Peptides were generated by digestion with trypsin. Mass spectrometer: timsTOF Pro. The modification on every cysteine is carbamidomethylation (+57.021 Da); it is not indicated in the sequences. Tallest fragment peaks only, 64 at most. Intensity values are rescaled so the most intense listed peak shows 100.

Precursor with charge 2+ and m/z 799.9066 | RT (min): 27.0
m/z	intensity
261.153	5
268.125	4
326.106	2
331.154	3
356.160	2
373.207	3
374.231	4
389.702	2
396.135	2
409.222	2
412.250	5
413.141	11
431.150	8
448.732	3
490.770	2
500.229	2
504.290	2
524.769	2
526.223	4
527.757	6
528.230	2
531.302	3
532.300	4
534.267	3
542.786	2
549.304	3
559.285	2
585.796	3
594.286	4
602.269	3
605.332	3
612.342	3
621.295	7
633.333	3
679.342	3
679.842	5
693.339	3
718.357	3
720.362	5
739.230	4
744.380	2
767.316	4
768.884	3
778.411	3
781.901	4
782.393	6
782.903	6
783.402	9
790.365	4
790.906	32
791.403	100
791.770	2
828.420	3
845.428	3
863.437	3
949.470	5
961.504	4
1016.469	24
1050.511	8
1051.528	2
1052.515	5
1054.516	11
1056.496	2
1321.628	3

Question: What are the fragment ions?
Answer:
  261.153 y2+
  374.231 y3+
  534.267 y4+
  621.295 y5+
  720.362 y6+
  949.470 y8+
  1050.511 y9+
  594.286 y10++
  679.342 y12++
  412.250 b4+
  549.304 b5+
  778.411 b7+
  531.302 b5-H2O+
  633.333 b6-NH3+
  961.504 b9-NH3+
  524.769 b10-NH3++
  1321.628 b12-NH3+
  790.906 precursor-H2O++
  791.403 precursor-NH3++
  679.842 y12++ M+1

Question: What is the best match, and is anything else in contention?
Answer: {"QLGLHTQTVSCLNK": 0.99}

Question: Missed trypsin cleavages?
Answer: No.

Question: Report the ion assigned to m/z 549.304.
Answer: mz=549.304; ion=b5+; description=the first 5 residues (QLGLH), charge 1+

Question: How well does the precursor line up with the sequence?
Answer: m/z (calc) = 799.9196; error = -16.2 ppm.